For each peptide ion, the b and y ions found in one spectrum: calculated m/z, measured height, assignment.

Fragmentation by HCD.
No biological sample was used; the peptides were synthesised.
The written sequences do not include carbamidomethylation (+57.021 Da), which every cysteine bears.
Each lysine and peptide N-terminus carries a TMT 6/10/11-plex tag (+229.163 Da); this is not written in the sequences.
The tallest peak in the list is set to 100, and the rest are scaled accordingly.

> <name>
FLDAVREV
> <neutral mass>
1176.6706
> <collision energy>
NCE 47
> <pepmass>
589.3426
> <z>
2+
118.086[6] <y1>
247.129[3] <y2>
377.239[44] <b1>
403.230[12] <y3>
466.282[4] <b6 2+>
490.323[17] <b2>
502.298[3] <y4>
573.336[45] <y5>
605.350[100] <b3>
676.387[39] <b4>
688.362[4] <y6>
775.455[8] <b5>
801.446[4] <y7>

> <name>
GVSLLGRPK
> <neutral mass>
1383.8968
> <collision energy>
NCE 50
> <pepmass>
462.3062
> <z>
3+
237.168[5] <y2 2+>
287.192[52] <b1>
376.276[49] <y1>
386.260[75] <b2>
456.795[2] <b7 2+>
473.292[100] <b3>
500.329[2] <y7 2+>
586.376[42] <b4>
686.451[3] <y4>
699.460[8] <b5>
756.482[7] <b6>
799.535[3] <y5>
999.651[5] <y7>

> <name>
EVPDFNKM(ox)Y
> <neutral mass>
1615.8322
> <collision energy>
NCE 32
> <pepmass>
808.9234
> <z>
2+
329.117[1] <y2>
359.213[96] <b1>
458.281[100] <b2>
555.334[3] <b3>
580.286[5] <y7 2+>
629.821[2] <y8 2+>
644.869[25] <b7 2+>
670.361[52] <b4>
686.374[18] <y3>
718.386[9] <b8 2+>
817.429[7] <b5>
931.472[8] <b6>
947.486[15] <y5>
1062.513[3] <y6>
1159.566[37] <y7>
1258.634[7] <y8>

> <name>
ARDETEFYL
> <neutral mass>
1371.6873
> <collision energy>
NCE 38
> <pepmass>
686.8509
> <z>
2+
132.102[6] <y1>
295.165[25] <y2>
301.207[2] <b1>
351.193[12] <b4 2+>
401.716[8] <b5 2+>
457.308[2] <b2>
466.238[100] <b6 2+>
539.772[61] <b7 2+>
572.335[7] <b3>
621.304[25] <b8 2+>
701.378[4] <b4>
802.426[3] <b5>
931.468[43] <b6>
1078.537[22] <b7>
1241.600[2] <b8>

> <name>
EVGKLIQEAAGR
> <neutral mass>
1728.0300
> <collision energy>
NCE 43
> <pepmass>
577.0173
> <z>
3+
175.119[78] <y1>
232.140[15] <y2>
303.178[17] <y3>
359.213[100] <b1>
374.215[90] <y4>
436.784[74] <b4 2+>
458.281[28] <b2>
493.326[100] <b5 2+>
503.257[20] <y5>
515.303[14] <b3>
549.868[64] <b6 2+>
607.875[5] <y9 2+>
613.897[56] <b7 2+>
631.316[25] <y6>
636.385[23] <y10 2+>
678.419[55] <b8 2+>
685.919[31] <y11 2+>
713.937[16] <b9 2+>
744.400[24] <y7>
749.456[5] <b10 2+>
777.966[15] <b11 2+>
857.484[18] <y8>
872.561[3] <b4>
985.645[1] <b5>
1271.763[5] <y10>

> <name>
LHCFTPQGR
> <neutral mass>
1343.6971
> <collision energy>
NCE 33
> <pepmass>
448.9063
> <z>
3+
175.119[8] <y1>
229.130[17] <y4 2+>
232.140[6] <y2>
240.660[13] <b2 2+>
279.653[2] <y5 2+>
320.676[48] <b3 2+>
343.254[31] <b1>
360.199[9] <y3>
394.210[6] <b4 2+>
444.734[2] <b5 2+>
457.252[100] <y4>
480.313[62] <b2>
501.732[1] <y8 2+>
558.299[30] <y5>
640.344[15] <b3>
705.368[19] <y6>
787.412[3] <b4>
865.398[8] <y7>
888.460[2] <b5>